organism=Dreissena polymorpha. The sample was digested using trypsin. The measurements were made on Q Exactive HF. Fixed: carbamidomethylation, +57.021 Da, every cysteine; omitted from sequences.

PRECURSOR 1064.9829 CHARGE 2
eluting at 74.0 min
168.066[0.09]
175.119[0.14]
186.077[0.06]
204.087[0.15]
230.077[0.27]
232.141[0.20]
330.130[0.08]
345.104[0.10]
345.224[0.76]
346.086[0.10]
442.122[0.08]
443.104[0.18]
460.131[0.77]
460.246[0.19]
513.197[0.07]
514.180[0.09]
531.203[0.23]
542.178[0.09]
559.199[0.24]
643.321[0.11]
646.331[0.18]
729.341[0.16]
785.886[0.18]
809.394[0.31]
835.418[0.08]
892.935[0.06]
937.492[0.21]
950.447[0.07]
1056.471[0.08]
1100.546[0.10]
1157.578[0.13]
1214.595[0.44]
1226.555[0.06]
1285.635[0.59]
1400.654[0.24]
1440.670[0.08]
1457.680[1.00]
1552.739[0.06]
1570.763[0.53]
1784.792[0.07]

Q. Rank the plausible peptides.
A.
- NDDDVLGDAGGYKYWDIGR | near certain, 99%

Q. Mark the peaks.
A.
- 175.119: y1
- 232.141: y2
- 345.224: y3
- 646.331: y5
- 809.394: y6
- 937.492: y7
- 1100.546: y8
- 1157.578: y9
- 1214.595: y10
- 1285.635: y11
- 643.321: y11(2+)
- 1400.654: y12
- 1457.680: y13
- 729.341: y13(2+)
- 1570.763: y14
- 785.886: y14(2+)
- 835.418: y15(2+)
- 892.935: y16(2+)
- 950.447: y17(2+)
- 230.077: b2
- 345.104: b3
- 460.131: b4
- 559.199: b5
- 442.122: b4-H2O
- 443.104: b4-NH3
- 542.178: b5-NH3
- 531.203: a5
- 1056.471: precursor-NH3(2+)
- 330.130: DDV internal
- 346.086: DDD internal

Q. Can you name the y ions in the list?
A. y1, y2, y3, y5, y6, y7, y8, y9, y10, y11, y12, y13, y14, y15, y16 and y17.

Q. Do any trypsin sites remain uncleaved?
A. Missed after K13; count 1.

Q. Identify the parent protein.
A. Arginine kinase (DPMN_045310, A0A9D4I1A3), residues 596 to 614.

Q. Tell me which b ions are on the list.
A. b2, b3, b4 and b5.